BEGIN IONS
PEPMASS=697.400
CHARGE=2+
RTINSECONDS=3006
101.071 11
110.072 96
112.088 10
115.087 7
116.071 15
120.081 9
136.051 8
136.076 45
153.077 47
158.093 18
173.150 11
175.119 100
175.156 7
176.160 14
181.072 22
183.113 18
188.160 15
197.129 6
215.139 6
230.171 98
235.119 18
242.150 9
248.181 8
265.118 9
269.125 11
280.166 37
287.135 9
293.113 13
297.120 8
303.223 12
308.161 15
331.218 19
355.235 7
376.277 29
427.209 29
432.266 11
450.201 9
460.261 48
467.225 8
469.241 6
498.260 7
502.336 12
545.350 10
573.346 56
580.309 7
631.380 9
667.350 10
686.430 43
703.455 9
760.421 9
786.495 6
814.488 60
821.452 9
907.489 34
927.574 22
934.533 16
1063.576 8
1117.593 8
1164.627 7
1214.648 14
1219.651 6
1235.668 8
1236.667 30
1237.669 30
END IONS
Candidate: [TMT6plex]-TELLQLYER
Chance of being right: 99%
Modifications: a TMT 6/10/11-plex tag on the N-terminus
Formula: C60[13C]4H105N14[15N]O19
Explained intensity: 49%
Bonds covered: 7 of 8
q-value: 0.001
Source protein: Telomerase-binding protein EST1A (Smg6, P61406)
Residues: 616-624
Taxon: Mus musculus
Observed mass: 1392.785 Da
Ions assigned:
- 175.119: y1
- 230.171: cleaved tag
- 814.488: b5
- 573.346: b3
- 460.261: b2
- 136.076: Imm-Y
- 686.430: b4
- 927.574: b6
- 331.218: b1
- 158.093: y1-NH3
- 934.533: y7
- 303.223: a1
- 432.266: a2
- 101.071: Imm-Q
- 545.350: a3
- 112.088: Imm-R-NH3
- 821.452: y6
- 450.201: y3-NH3
- 287.135: y2-NH3
- 467.225: y3
- 1063.576: y8
- 580.309: y4
- 355.235: int LLQ
- 786.495: a5

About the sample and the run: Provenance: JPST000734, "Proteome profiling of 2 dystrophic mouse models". Taxonomy: Mus musculus. Proteolysis was carried out with trypsin. These are HCD spectra acquired on Q Exactive.